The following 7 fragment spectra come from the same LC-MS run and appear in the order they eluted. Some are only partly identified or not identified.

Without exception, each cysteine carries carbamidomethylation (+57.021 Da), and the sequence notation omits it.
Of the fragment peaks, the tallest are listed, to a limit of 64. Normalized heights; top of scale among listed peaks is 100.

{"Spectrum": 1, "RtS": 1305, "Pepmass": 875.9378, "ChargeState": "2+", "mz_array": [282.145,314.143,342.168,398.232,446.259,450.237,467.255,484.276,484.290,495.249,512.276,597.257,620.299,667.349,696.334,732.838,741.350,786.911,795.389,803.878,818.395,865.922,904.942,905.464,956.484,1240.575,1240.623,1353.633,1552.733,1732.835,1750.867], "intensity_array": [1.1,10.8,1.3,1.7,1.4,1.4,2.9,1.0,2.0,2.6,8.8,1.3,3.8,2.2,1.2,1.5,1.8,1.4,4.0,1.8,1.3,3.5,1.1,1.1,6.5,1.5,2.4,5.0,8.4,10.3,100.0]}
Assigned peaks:
- y4, 446.259
- y8, 956.484
- y11²⁺ +PGE, 620.299
- y12 +N, 1353.633
- y13²⁺ +Q, 741.350
- y14 +A, 1552.733
- b4, 398.232
- b5 +N, 512.276
- b8 +PGE, 795.389
- y13-NH3²⁺, 732.838
- b5-NH3, 495.249
- precursor, 1750.867
- internal AQN, 314.143
ID: VVAQNPGEPEFHQ[Deamidated]AVK (85%)
Elemental formula: C78H119N21O25
Bond coverage: 6 of 15
Precursor neutral mass: 1749.861 Da

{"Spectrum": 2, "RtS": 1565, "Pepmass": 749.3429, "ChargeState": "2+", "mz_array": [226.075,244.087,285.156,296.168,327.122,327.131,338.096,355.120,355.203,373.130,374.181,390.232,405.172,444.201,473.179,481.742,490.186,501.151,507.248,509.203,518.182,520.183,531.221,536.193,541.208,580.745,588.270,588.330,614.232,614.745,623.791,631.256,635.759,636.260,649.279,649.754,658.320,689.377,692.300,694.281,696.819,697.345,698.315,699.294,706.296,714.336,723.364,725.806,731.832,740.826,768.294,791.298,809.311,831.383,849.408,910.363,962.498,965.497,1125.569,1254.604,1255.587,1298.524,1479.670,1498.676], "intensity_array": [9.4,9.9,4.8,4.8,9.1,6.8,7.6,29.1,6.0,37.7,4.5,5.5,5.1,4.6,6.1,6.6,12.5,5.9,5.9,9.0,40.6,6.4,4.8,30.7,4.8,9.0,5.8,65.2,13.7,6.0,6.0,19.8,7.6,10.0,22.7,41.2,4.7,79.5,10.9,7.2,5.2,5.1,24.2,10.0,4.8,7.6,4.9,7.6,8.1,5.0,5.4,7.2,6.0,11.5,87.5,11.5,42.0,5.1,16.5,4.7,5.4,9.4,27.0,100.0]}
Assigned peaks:
- y4, 390.232
- y6 +PT, 588.330
- y7 +T, 689.377
- y8 +C, 849.408
- y9 +L, 962.498
- y9²⁺, 481.742
- y10 +Y, 1125.569
- y11 +E, 1254.604
- b2 +EN, 244.087
- b3 +E, 373.130
- b4 +Y, 536.193
- b5 +L, 649.279
- b6 +C, 809.311
- b7 +T, 910.363
- y8-H2O, 831.383
- b3-H2O, 355.120
- b4-H2O, 518.182
- b5-H2O, 631.256
- b6-H2O, 791.298
- precursor-NH3²⁺, 740.826
ID: ENEYLCTPTGVSK (99%)
Elemental formula: C63H100N16O24S
Bond coverage: 7 of 12
Precursor neutral mass: 1496.671 Da

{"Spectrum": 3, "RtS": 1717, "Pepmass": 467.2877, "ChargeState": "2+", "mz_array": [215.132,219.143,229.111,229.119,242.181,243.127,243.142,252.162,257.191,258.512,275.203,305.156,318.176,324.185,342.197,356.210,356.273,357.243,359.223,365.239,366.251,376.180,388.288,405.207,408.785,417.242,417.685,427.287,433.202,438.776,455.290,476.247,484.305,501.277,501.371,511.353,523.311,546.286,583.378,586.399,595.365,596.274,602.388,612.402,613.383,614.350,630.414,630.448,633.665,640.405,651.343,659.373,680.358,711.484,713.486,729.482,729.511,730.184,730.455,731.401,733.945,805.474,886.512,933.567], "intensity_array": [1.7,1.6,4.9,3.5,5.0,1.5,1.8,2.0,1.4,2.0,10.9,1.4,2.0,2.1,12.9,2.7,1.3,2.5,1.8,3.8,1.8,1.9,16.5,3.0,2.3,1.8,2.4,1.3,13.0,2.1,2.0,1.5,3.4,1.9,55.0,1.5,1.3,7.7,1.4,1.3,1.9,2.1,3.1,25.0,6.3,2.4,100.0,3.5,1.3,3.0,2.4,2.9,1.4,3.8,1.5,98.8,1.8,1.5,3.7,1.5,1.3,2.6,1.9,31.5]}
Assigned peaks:
- y2 +KK, 275.203
- y3 +L, 388.288
- y4 +L, 501.371
- y5 +E, 630.414
- y6 +V, 729.482
- y6²⁺, 365.239
- y7²⁺ +F, 438.776
- b4, 433.202
- b5 +L, 546.286
- b6 +L, 659.373
- y5-H2O, 612.402
- y5-NH3, 613.383
- a4, 405.207
- precursor, 933.567
- internal VEL, 342.197
- internal FVE, 376.180
- internal ELLK, 484.305
ID: GFVELLKK (99%)
Elemental formula: C45H76N10O11
Bond coverage: 6 of 7
Precursor neutral mass: 932.561 Da

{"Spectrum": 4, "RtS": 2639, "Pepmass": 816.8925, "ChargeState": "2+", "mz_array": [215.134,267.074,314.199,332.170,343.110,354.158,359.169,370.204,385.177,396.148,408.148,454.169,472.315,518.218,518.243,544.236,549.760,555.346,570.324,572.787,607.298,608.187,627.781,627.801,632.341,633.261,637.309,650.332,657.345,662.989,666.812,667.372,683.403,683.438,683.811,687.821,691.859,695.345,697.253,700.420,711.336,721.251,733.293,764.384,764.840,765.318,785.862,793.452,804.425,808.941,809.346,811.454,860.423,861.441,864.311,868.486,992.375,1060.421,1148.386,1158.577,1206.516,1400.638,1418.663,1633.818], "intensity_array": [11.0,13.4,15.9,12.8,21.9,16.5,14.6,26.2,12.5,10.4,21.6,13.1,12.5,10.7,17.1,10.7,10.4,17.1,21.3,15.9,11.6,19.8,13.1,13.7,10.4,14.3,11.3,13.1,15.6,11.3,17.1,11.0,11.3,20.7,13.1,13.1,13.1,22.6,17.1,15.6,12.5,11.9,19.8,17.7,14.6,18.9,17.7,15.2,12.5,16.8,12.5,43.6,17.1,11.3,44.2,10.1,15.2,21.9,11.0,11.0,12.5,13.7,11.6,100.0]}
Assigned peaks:
- y5, 518.243
- y7 +CS, 765.318
- y11, 1206.516
- b5, 555.346
- b6 +Q, 683.403
- b7 +Q, 811.454
- b8 +G, 868.486
- b13, 1418.663
- y10-H2O, 1060.421
- b7-H2O, 793.452
- b13-H2O, 1400.638
ID: SLIIQQQGCSSSEPV (99%)
Elemental formula: C67H113N19O26S
Bond coverage: 7 of 14
Source protein: Mucin-5AC (MUC5AC, P98088)
Precursor neutral mass: 1631.770 Da

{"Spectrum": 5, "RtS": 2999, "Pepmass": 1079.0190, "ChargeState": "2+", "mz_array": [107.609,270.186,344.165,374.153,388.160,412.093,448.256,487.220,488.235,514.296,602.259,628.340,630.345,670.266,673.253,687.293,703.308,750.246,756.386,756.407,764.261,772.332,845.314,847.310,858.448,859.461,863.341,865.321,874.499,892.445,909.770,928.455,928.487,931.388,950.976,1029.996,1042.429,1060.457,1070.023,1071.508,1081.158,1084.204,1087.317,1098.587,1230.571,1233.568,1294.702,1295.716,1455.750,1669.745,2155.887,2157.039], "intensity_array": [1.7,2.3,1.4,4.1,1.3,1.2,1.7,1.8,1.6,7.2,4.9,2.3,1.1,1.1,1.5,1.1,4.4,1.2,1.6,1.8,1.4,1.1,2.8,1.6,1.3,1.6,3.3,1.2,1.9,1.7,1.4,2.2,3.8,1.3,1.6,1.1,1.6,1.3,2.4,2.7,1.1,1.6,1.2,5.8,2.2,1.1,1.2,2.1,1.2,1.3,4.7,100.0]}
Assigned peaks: no assignments
ID: unidentified
Precursor neutral mass: 2156.023 Da

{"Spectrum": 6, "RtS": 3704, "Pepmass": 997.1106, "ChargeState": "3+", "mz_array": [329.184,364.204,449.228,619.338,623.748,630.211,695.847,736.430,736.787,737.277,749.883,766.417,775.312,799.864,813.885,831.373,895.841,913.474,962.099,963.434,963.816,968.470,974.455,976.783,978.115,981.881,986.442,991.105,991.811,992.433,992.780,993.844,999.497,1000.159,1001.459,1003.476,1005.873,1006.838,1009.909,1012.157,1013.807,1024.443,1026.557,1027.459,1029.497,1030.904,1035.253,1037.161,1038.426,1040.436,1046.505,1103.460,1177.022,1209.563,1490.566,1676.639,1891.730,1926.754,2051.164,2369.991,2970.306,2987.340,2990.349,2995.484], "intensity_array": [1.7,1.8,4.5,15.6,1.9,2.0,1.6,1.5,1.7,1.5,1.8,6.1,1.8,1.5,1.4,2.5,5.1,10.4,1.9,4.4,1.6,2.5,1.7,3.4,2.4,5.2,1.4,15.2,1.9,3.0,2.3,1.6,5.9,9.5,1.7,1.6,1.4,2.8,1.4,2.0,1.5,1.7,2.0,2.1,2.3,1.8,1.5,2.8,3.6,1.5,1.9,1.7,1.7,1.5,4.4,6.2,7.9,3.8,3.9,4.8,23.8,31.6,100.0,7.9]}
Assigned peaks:
- y5, 449.228
- y7 +GL, 619.338
- y8 +F, 766.417
- y9 +F, 913.474
- y10 +I, 1026.557
- y15²⁺, 749.883
- b14, 1490.566
- b16 +GE, 1676.639
- b17²⁺ +N, 895.841
- b18 +T, 1891.730
- b19²⁺ +A, 981.881
- b20²⁺ +I, 1038.426
- b22 +FF, 2369.991
- b14-H2O²⁺, 736.787
- b14-NH3²⁺, 737.277
- b21-NH3²⁺, 1103.460
- precursor-NH3³⁺, 991.105
ID: GIAAM[Oxidation]HCSANTDMNGENTAIFFGLSGTGK selected as M+1 (55%); alternatively GIAAMHCSANTDM[Oxidation]NGENTAIFFGLSGTGK selected as M+1 (35%)
Localization is not certain.
Precursor neutral mass: 2988.310 Da (M+1 peak)

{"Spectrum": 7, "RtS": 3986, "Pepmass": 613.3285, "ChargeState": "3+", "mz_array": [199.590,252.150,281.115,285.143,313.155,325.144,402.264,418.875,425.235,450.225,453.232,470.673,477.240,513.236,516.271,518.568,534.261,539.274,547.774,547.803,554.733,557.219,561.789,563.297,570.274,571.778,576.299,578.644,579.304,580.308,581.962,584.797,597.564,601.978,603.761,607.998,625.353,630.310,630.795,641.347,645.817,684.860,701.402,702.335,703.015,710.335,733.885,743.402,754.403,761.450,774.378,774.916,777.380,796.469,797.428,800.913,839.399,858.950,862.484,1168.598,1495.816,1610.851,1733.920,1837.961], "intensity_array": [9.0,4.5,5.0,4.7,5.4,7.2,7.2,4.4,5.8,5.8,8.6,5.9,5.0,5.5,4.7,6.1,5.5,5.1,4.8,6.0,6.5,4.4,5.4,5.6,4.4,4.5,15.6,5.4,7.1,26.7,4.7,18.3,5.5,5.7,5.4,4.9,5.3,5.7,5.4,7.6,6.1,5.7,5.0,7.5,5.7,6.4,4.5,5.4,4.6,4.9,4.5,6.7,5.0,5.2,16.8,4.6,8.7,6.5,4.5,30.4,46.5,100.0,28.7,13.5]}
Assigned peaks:
- y4, 402.264
- y10²⁺, 516.271
- y11 +H, 1168.598
- y11²⁺, 584.797
- y12²⁺ +L, 641.347
- y14 +TL, 1495.816
- y15 +D, 1610.851
- y16²⁺ +L, 862.484
- y11-NH3²⁺, 576.299
- y15-NH3²⁺, 797.428
- b3-H2O, 325.144
- b5-H2O, 539.274
- b13-NH3²⁺, 710.335
- precursor, 1837.961
ID: NLDTLLHPQFDAAALKA (60%)
Precursor neutral mass: 1836.964 Da

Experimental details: Protein cleavage by trypsin.